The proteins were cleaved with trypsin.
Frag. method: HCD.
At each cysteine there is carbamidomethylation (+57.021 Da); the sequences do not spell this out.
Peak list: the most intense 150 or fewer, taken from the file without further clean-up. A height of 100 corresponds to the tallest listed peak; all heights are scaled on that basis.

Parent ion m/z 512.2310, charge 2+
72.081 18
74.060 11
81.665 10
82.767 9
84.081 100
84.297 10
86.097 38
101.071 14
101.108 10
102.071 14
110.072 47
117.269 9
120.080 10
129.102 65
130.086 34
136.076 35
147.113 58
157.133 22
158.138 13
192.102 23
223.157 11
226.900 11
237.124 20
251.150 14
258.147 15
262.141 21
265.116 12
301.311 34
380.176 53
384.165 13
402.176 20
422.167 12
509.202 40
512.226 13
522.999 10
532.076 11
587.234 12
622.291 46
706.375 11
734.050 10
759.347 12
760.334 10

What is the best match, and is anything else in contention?
- YTHLSCDK: firm

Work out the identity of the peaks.
74.060 -> T immonium, 84.081 -> K-NH3 immonium, 86.097 -> L/I immonium, 101.108 -> K immonium, 110.072 -> H immonium, 129.102 -> y1-H2O, 130.086 -> y1-NH3, 136.076 -> Y immonium, 147.113 -> y1, 223.157 -> internal HL-CO, 237.124 -> a2, 251.150 -> internal HL, 262.141 -> y2, 265.116 -> b2, 380.176 -> y6 2+, 384.165 -> b3-H2O, 402.176 -> b3, 422.167 -> y3, 509.202 -> y4, 622.291 -> y5, 759.347 -> y6

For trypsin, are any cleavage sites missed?
Count: 0.

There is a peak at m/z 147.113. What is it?
The identity of the m/z 147.113 peak is y1: the last residue (K), charge 1+.

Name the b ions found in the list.
b2 and b3.

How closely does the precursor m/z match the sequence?
Taking 512.2318 as the calculated m/z, the error equals -1.6 ppm.